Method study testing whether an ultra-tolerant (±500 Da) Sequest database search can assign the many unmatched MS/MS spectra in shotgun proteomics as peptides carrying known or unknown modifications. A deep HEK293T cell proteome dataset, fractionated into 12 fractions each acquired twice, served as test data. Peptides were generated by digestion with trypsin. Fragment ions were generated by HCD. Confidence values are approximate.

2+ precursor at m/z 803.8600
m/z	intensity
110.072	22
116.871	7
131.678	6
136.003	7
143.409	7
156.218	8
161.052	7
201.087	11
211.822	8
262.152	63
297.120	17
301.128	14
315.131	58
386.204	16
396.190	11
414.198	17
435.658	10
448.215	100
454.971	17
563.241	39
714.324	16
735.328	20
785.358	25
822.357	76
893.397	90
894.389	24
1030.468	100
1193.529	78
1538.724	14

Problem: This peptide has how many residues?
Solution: 15 residues.

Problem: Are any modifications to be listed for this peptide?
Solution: Modified: yes (deamidation on N11).

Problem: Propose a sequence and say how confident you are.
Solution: EANVYHASTAN(+0.98)GESR
Confidence in the match: almost certain, 99%
Competing matches: n/a

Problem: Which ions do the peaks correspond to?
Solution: imm. H 110.072, b2 201.087, y2 262.152, b3-H2O 297.120, int. YH 301.128, b3 315.131, a4 386.204, b4-H2O 396.190, b4 414.198, y4 448.215, y5 563.241, b6 714.324, y7 735.328, b7 785.358, y8 822.357, y9 893.397, y10 1030.468, y11 1193.529

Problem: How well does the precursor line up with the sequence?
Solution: The theoretical value, m/z 803.8582, yields a relative error of +2.2 ppm.

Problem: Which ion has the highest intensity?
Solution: Peak at m/z 1030.468, assigned y10: the last 10 residues (HASTANGESR), charge 1+.

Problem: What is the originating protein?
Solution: Serine/threonine-protein kinase RIO1 (RIOK1, Q9BRS2), residues 191 to 205.